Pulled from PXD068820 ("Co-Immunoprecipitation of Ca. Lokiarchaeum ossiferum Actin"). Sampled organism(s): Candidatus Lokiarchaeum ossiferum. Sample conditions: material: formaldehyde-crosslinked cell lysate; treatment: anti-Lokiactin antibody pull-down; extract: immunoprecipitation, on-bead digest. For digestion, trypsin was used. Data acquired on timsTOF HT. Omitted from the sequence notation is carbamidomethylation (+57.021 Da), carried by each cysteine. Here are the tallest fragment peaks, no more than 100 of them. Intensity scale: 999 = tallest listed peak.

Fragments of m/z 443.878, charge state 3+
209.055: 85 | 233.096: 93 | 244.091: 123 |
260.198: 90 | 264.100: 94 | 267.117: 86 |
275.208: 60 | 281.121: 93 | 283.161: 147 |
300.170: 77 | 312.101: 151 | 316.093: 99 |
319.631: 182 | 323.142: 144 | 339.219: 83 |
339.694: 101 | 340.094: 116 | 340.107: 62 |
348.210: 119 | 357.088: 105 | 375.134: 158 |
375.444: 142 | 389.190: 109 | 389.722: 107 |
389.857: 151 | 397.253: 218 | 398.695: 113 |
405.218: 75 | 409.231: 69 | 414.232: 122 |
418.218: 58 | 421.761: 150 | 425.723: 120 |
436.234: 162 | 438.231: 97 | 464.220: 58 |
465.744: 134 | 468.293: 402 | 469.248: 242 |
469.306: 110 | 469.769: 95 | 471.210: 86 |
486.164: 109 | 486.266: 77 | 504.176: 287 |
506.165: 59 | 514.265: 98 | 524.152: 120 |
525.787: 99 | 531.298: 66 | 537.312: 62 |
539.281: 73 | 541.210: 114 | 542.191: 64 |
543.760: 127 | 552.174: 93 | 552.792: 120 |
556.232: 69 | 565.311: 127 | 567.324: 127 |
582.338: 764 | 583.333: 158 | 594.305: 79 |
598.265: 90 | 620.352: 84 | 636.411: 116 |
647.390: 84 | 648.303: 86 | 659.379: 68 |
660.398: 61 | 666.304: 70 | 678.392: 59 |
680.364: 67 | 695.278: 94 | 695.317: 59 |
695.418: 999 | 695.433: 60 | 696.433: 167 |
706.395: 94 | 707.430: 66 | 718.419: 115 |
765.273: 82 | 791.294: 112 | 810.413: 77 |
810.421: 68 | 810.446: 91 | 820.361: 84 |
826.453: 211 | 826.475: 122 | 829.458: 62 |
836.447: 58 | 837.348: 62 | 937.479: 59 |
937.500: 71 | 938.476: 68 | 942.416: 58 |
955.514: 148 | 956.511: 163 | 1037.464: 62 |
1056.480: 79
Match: ENMEMLNAHLK
Reliability: 0.99
Alternatives: none
Chemical formula: C55H92N16O18S2 | Matched intensity: 39% | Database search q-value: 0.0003 | Protein's organism: Candidatus Lokiarchaeum | Neutral mass: 1328.612 Da | Residues the ladder does not order: E1-N2, L10-K11
Peak labels:
244.091	b2
260.198	y2
283.161	y5-NH3 2+
339.694	y6-NH3 2+
348.210	y6 2+
375.134	b3
397.253	y3
405.218	y7-NH3 2+
468.293	y4
469.248	y8-H2O 2+
486.164	b4-H2O
504.176	b4
565.311	y5-NH3
582.338	y5
678.392	y6-NH3
695.418	y6
826.453	y7
937.500	y8-H2O
938.476	y8-NH3
955.514	y8
956.511	y8 13C